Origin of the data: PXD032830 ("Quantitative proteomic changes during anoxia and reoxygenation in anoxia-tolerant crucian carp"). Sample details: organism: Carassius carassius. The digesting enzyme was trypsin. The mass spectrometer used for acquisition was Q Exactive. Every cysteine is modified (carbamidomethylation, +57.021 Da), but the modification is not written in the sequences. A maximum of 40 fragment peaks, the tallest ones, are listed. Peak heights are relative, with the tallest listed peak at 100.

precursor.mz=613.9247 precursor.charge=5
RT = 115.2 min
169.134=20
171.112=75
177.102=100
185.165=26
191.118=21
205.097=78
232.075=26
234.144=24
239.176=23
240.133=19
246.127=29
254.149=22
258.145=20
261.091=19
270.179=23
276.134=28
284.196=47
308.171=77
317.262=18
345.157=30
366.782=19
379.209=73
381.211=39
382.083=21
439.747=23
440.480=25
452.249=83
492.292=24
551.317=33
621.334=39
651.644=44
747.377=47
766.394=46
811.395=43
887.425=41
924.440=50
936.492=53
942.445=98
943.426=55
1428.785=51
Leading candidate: VAHALESGLGVIACIGEKLDEREAGITEK (90%)
PTMs: only the fixed ones | Explained intensity: 30% | Neutral mass: 3064.587 Da | Order not shown by the fragments: V1-A2, S7-E21, R22-K29
Annotated peaks:
169.134=20 <n/a>
171.112=75 <b2>
177.102=100 <n/a>
185.165=26 <n/a>
191.118=21 <n/a>
205.097=78 <n/a>
232.075=26 <n/a>
234.144=24 <n/a>
239.176=23 <n/a>
240.133=19 <n/a>
246.127=29 <n/a>
254.149=22 <n/a>
258.145=20 <y2-H2O>
261.091=19 <n/a>
270.179=23 <int(LGV)>
276.134=28 <n/a>
284.196=47 <int(VIA)>
308.171=77 <b3>
317.262=18 <n/a>
345.157=30 <int(IAC)>
366.782=19 <n/a>
379.209=73 <b4>
381.211=39 <n/a>
382.083=21 <n/a>
439.747=23 <n/a>
440.480=25 <n/a>
452.249=83 <y8²⁺>
492.292=24 <b5>
551.317=33 <n/a>
621.334=39 <b6>
651.644=44 <n/a>
747.377=47 <n/a>
766.394=46 <n/a>
811.395=43 <n/a>
887.425=41 <n/a>
924.440=50 <n/a>
936.492=53 <n/a>
942.445=98 <n/a>
943.426=55 <n/a>
1428.785=51 <n/a>